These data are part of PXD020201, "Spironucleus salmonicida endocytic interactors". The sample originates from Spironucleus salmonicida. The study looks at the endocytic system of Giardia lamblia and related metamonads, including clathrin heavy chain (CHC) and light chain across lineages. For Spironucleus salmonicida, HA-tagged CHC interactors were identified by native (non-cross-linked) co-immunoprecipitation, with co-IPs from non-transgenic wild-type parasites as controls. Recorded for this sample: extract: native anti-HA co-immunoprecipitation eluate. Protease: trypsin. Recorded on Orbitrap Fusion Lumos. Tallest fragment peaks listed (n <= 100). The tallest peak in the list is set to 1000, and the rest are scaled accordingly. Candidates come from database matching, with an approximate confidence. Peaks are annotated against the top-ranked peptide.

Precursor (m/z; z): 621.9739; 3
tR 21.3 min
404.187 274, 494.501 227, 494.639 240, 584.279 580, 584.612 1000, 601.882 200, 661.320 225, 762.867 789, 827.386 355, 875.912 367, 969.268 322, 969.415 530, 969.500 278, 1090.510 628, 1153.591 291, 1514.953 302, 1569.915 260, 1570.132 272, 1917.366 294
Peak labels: 404.187: y4, 1090.510: y10, 762.867: y14^2, 827.386: y15^2, 875.912: y16^2, 584.279: y16^3, 661.320: b6, 584.612: y16^3 M+1
Candidates, best first:
  IPEGTYISNVEEKGGDR - 0.90
Mods: none
Molecular formula: C79H126N22O30
Calculated mass: 1862.9010 Da
Error: -0.6 ppm
Backbone bonds with an ion: 6 of 16
Organism: Spironucleus salmonicida
Neutral mass: 1862.900 Da
Order not fixed by the main ion series: G4-Y6, S8-K13, G14-R17